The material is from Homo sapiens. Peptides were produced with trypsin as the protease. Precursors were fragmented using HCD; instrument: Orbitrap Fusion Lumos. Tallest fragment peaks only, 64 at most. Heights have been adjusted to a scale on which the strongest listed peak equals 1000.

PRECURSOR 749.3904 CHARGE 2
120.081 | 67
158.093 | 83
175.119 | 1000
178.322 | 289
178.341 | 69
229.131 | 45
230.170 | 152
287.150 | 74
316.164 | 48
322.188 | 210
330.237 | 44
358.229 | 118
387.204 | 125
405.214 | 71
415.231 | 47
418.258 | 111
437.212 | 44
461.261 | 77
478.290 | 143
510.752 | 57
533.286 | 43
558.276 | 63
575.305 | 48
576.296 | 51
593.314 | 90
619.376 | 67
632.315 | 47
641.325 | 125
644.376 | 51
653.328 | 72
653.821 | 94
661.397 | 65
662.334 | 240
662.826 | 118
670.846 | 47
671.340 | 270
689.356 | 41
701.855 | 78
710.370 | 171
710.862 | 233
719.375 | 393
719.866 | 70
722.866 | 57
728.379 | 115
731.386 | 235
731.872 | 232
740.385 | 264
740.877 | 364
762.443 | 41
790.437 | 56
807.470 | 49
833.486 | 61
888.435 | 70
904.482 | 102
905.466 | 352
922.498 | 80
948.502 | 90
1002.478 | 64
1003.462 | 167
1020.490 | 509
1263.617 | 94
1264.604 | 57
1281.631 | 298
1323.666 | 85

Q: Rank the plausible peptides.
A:
1) (tmt)-QFREDDFRR, probability 99%

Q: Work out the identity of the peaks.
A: y1 = 175.119, b6 = 1020.490, prec-NH3(2+) = 740.877, b5 = 905.466, prec-H2O(2+) = 740.385, b8(2+) = 662.334, b6-NH3 = 1003.462, tag ion = 230.170, y3 = 478.290, b4-NH3(2+) = 387.204, b1 = 358.229, b8-NH3(2+) = 653.821, y4 = 593.314, b8 = 1323.666, y1-NH3 = 158.093, y3-NH3 = 461.261, b8-H2O(2+) = 653.328, b5-NH3 = 888.435, imm(F) = 120.081, b3 = 661.397, b6-H2O = 1002.478, b6(2+) = 510.752, b4 = 790.437, b3-NH3 = 644.376, y4-NH3 = 576.296, y4-H2O = 575.305, a1 = 330.237, a4 = 762.443

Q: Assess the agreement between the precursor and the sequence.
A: Against the calculated m/z of 749.3916, the error is -1.6 ppm.

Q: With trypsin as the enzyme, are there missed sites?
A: No cut occurred after R3 and R8, so the count is 2.

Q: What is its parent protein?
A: Serine hydroxymethyltransferase, mitochondrial (SHMT2, P34897), residues 435 to 443.

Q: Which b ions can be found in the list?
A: b1, b3, b4, b5, b6 and b8.